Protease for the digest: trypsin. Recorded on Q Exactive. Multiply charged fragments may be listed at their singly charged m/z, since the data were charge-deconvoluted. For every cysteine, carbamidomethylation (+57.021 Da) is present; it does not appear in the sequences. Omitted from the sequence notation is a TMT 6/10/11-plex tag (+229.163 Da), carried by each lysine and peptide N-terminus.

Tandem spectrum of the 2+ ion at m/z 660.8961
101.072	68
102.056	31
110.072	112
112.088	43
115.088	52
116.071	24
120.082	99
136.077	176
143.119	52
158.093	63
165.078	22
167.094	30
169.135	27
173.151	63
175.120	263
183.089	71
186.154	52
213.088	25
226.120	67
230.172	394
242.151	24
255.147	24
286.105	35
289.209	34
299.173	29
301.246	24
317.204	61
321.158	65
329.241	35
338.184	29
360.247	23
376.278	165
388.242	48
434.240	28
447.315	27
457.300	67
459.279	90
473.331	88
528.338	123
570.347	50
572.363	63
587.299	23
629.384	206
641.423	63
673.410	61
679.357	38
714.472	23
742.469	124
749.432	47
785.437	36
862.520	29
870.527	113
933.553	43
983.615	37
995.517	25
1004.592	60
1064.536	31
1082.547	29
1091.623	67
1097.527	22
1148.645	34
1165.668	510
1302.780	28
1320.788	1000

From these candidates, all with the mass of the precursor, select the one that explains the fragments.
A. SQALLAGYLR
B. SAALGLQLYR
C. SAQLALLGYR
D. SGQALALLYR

Candidate B.

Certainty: high
Interpreted peaks: 175.120 = y1, 338.184 = y2, 749.432 = y6, 862.520 = y7, 933.553 = y8, 1004.592 = y9, 317.204 = b1, 388.242 = b2, 459.279 = b3, 572.363 = b4, 629.384 = b5, 742.469 = b6, 870.527 = b7, 983.615 = b8, 158.093 = y1-NH3, 321.158 = y2-NH3, 434.240 = y3-NH3, 289.209 = a1, 360.247 = a2, 714.472 = a6, 1320.788 = precursor, 242.151 = int(ALG), 299.173 = int(GLQ), 101.072 = immonium Q, 112.088 = immonium R-NH3, 136.077 = immonium Y, 230.172 = intact tag